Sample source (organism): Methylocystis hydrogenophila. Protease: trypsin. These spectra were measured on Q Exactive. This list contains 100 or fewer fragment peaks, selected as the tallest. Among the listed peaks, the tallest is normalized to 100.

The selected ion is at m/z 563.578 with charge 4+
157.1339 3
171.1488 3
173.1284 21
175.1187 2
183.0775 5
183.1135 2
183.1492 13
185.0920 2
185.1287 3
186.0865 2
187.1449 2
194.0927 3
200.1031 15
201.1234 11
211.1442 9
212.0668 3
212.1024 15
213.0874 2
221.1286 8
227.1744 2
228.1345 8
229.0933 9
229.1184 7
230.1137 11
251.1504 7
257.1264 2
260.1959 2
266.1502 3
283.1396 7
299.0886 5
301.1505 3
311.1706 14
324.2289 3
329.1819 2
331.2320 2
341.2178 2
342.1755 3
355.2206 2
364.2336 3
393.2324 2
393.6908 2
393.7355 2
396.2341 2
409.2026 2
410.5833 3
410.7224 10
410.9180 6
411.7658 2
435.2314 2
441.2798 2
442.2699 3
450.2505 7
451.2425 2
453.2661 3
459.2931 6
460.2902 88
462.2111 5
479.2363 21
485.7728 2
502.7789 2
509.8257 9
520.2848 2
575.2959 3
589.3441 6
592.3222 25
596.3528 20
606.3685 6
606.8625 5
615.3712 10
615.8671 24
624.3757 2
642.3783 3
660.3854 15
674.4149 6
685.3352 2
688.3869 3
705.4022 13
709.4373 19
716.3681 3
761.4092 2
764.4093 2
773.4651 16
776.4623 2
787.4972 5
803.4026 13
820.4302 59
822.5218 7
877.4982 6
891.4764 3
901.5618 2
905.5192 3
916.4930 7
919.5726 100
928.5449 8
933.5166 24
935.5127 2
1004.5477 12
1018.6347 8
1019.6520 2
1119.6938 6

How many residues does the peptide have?
Number of residues: 20.

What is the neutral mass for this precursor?
The m/z less the proton mass (1.00728), all multiplied by 4, is 2250.283 Da.

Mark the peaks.
| m/z | ion |
|---|---|
| 157.1339 | int(LA-CO) |
| 173.1284 | int(TV-CO) |
| 183.1135 | int(TV-H2O) |
| 183.1492 | int(PL-CO) |
| 185.1287 | int(LA) |
| 200.1031 | int(AQ) |
| 201.1234 | int(TV) |
| 211.1442 | int(PL) |
| 212.0668 | b2-NH3 |
| 212.1024 | int(QT-H2O) |
| 227.1744 | int(II) |
| 228.1345 | int(NI) |
| 229.0933 | b2 |
| 229.1184 | int(ID) |
| 230.1137 | int(QT) |
| 251.1504 | int(IH) |
| 260.1959 | y2 |
| 283.1396 | int(AQT-H2O) |
| 301.1505 | int(AQT) |
| 311.1706 | int(QTV-H2O) |
| 324.2289 | int(PLL) |
| 329.1819 | int(QTV) |
| 331.2320 | y3 |
| 342.1755 | b3 |
| 355.2206 | y6²⁺ |
| 364.2336 | int(IHI) |
| 410.7224 | b7²⁺ |
| 411.7658 | y7²⁺ |
| 441.2798 | y4-H2O |
| 442.2699 | y4-NH3 |
| 451.2425 | a4 |
| 459.2931 | y4 |
| 460.2902 | y8²⁺ |
| 462.2111 | b4-NH3 |
| 479.2363 | b4 |
| 502.7789 | b9²⁺ |
| 509.8257 | y9²⁺ |
| 575.2959 | b5-NH3 |
| 589.3441 | int(PLLHQ) |
| 592.3222 | b5 |
| 596.3528 | y5 |
| 615.3712 | y11-H2O²⁺ |
| 615.8671 | y11-NH3²⁺ |
| 624.3757 | y11²⁺ |
| 660.3854 | int(PLLHQA) |
| 688.3869 | b6-NH3 |
| 705.4022 | b6 |
| 709.4373 | y6 |
| 803.4026 | b7-NH3 |
| 820.4302 | b7 |
| 822.5218 | y7 |
| 905.5192 | a8 |
| 916.4930 | b8-NH3 |
| 919.5726 | y8 |
| 933.5166 | b8 |
| 1004.5477 | b9 |
| 1018.6347 | y9 |
| 1119.6938 | y10 |

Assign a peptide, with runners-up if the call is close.
NNIHIIDLAQTVPLLHQALK
How sure: confident, 99%

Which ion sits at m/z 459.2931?
The identity of the m/z 459.2931 peak is y4: the last 4 residues (QALK), charge 1+.

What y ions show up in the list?
y2, y3, y4, y5, y6, y7, y8, y9, y10 and y11.

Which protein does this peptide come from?
Small ribosomal subunit protein uS2 (rpsB, A0A9W6LSQ0, Methylocystis echinoides), residues 38 to 57 (not unique: other genes encoding it, 1).

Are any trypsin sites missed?
No missed cleavages.